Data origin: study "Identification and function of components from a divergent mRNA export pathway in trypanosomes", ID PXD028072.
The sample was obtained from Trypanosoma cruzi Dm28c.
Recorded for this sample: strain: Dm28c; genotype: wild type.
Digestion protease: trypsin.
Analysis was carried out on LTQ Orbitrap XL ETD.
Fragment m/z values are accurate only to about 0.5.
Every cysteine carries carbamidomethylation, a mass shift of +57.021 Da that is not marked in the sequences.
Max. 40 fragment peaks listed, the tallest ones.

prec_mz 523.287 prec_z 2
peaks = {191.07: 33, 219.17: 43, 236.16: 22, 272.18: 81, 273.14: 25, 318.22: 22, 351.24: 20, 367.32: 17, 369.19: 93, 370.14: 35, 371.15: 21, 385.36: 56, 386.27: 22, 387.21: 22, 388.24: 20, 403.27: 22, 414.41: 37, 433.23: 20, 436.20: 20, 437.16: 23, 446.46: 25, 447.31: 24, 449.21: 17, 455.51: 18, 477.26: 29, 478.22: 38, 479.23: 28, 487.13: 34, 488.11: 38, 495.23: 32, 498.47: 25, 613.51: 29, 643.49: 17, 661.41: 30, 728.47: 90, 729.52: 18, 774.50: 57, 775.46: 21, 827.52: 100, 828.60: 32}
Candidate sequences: {"AFVDDLIPR": "99%"}
Modifications: none
Share of listed intensity explained: 57%
Backbone bonds with an ion: 7 of 8
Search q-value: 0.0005
Protein's organism: Trypanosoma cruzi
Precursor neutral mass: 1044.559 Da
Order not shown by the fragments: P8-R9
Fragment ions: y7 (827.52), y6 (728.47), y2 (272.18), b7 (774.50), y3 (385.36), b2 (219.17), y8 2+ (488.11), y7 2+ (414.41), a2 (191.07), y7 isotope (828.60), b6 (661.41), y5 (613.51), y4 (498.47), b3 (318.22), b7 isotope (775.46), b4 (433.23), y6 isotope (729.52), y3-H2O (367.32), b6-H2O (643.49)